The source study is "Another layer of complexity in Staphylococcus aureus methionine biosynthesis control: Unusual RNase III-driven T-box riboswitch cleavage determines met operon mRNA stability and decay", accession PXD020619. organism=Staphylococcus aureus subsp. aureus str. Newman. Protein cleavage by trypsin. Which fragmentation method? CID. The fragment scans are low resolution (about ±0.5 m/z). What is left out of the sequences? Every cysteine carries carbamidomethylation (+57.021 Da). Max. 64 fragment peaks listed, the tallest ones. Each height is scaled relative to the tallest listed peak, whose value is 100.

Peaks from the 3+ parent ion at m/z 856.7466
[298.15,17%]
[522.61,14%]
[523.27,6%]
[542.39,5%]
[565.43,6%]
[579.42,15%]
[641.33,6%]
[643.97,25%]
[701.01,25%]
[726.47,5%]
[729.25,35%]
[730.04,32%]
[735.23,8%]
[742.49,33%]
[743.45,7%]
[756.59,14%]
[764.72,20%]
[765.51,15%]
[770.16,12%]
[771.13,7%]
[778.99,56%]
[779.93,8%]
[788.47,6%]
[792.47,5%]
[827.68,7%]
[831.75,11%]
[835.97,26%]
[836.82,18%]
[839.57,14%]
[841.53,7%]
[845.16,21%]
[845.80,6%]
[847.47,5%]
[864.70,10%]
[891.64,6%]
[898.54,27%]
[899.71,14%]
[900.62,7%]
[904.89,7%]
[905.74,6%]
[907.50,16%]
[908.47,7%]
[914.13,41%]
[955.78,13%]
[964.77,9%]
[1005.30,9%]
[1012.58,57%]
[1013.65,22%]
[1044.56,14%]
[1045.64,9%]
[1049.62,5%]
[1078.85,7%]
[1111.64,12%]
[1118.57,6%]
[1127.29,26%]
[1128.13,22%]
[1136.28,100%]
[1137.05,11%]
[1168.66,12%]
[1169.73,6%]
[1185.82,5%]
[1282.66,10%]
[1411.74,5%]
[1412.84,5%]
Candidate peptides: {"SYDR[+10.0083]PYDHLENGVNGVTVEDIR[+10.0083]": "very high"}
Mods: a heavy SILAC label on R4 and a heavy SILAC label on R22
Molecular formula: C97[13C]12H166N24[15N]8O39
Calculated mass: 2567.2155 Da
Mass error: +0.9 ppm
Bond coverage: 16 of 21
Protein match: D-alanine aminotransferase (dat, P63511)
Precursor neutral mass: 2567.218 Da
Annotation: 298.15 = y2; 542.39 = y4; 579.42 = b9 2+; 641.33 = y5; 643.97 = b10 2+; 701.01 = b11 2+; 729.25 = b12 2+; 735.23 = y19 3+; 742.49 = y6; 743.45 = y6 M+1; 770.16 = b13-H2O 2+; 778.99 = b13 2+; 792.47 = b6; 831.75 = y15 2+; 835.97 = b14 2+; 841.53 = y7; 864.70 = b15 2+; 898.54 = y8; 899.71 = y8 M+1; 907.50 = b7; 908.47 = b7 M+1; 914.13 = b16 2+; 964.77 = b17 2+; 1012.58 = y9; 1013.65 = y9 M+1; 1044.56 = b8; 1045.64 = b8 M+1; 1078.85 = b19 2+; 1111.64 = y10; 1127.29 = b20-H2O 2+; 1136.28 = b20 2+; 1168.66 = y11; 1169.73 = y11 M+1; 1282.66 = y12; 1411.74 = y13; 1412.84 = y13 M+1